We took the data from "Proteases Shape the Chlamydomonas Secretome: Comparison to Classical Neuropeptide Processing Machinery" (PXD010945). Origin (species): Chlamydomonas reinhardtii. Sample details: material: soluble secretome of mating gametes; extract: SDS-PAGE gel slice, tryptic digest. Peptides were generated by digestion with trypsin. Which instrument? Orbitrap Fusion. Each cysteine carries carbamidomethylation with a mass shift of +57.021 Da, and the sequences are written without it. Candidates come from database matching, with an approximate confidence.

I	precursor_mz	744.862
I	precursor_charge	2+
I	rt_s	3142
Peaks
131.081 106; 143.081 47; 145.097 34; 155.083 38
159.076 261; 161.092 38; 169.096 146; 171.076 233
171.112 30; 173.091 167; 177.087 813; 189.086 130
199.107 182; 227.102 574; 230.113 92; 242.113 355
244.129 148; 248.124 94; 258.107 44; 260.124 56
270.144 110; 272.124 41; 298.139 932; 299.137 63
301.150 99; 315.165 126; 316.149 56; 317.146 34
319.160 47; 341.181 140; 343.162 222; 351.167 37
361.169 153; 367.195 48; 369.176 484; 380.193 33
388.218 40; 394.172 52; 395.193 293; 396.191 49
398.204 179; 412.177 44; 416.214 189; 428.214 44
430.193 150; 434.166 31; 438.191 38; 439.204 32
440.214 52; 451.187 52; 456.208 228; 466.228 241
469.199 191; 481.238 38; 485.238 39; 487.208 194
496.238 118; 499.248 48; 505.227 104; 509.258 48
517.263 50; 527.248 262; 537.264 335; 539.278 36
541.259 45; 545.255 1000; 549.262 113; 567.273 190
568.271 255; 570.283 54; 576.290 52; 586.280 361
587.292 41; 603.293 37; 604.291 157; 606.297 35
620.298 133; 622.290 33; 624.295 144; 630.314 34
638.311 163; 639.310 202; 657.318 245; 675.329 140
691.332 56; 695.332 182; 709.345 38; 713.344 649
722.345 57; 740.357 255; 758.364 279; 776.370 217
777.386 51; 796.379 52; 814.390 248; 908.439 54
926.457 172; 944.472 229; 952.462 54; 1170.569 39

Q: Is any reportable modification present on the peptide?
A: None.

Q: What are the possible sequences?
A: STATSGVATPAPEAASA [99%]

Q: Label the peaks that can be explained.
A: 143.081 (AA internal), 145.097 (TA-CO internal), 155.083 (TA-H2O internal), 159.076 (y2-H2O), 161.092 (a2), 169.096 (PA internal), 171.076 (b2-H2O), 171.112 (VA internal), 173.091 (TA internal), 177.087 (y2), 189.086 (b2), 199.107 (TP internal), 227.102 (PE internal), 230.113 (y3-H2O), 242.113 (b3-H2O), 244.129 (SGV internal), 248.124 (y3), 260.124 (b3), 270.144 (ATP internal), 272.124 (EAA internal), 298.139 (APE internal), 301.150 (y4-H2O), 315.165 (SGVA internal), 317.146 (ATSG internal), 319.160 (y4), 341.181 (ATPA internal), 343.162 (b4-H2O), 361.169 (b4), 367.195 (TPAP internal), 369.176 (APEA internal), 395.193 (PAPE internal), 430.193 (b5-H2O), 456.208 (PEAAS internal), 466.228 (PAPEA internal), 487.208 (b6-H2O), 505.227 (b6), 527.248 (y6-H2O), 537.264 (PAPEAA internal), 545.255 (y6), 586.280 (b7-H2O), 604.291 (b7), 657.318 (b8-H2O), 675.329 (b8), 695.332 (y8-H2O), 713.344 (y8), 758.364 (b9-H2O), 776.370 (b9), 796.379 (y9-H2O), 814.390 (y9), 926.457 (b11-H2O), 944.472 (b11), 1170.569 (b13)